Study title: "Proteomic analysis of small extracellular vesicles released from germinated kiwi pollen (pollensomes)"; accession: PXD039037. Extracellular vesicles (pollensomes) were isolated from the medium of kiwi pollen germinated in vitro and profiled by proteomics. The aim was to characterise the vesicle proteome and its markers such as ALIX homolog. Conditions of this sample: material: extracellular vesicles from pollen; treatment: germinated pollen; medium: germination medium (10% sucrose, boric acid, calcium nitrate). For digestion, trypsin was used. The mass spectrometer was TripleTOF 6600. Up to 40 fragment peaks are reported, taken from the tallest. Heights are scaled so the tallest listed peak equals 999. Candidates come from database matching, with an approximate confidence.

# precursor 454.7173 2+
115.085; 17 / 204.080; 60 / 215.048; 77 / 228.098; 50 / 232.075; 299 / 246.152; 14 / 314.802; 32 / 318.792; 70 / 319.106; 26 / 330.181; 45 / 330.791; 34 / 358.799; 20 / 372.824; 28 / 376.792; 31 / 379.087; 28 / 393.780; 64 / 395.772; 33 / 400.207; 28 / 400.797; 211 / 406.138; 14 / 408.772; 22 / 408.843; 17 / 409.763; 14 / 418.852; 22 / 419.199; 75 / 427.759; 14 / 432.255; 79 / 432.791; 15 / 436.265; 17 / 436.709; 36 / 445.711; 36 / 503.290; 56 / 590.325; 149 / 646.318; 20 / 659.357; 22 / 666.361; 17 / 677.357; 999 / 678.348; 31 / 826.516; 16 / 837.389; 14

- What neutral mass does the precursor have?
  907.420 Da [(m/z − 1.00728) × 2].

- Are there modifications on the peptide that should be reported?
  Yes, report carbamidomethylation on C2.

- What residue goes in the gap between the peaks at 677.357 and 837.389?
  For a gap of 160.032, the match is cysteine (C) with carbamidomethylation, with residue mass 160.031.

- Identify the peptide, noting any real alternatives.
  - AC[+57.0215]SSASVAR [firm, 99%]

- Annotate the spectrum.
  [(204.080, "a(2)"), (232.075, "b(2)"), (246.152, "y(2)"), (319.106, "b(3)"), (330.181, "y(7)-H2O++"), (406.138, "b(4)"), (419.199, "y(8)++"), (432.255, "y(4)"), (445.711, "precursor-H2O++"), (503.290, "y(5)"), (590.325, "y(6)"), (677.357, "y(7)"), (837.389, "y(8)")]

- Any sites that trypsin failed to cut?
  Missed cleavages: none.

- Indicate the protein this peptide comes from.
  Probable 26S proteasome non-ATPase regulatory subunit 3 (CEY00_Acc10810, A0A2R6R6W7), residues 139 to 147.

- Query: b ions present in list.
  b2, b3 and b4.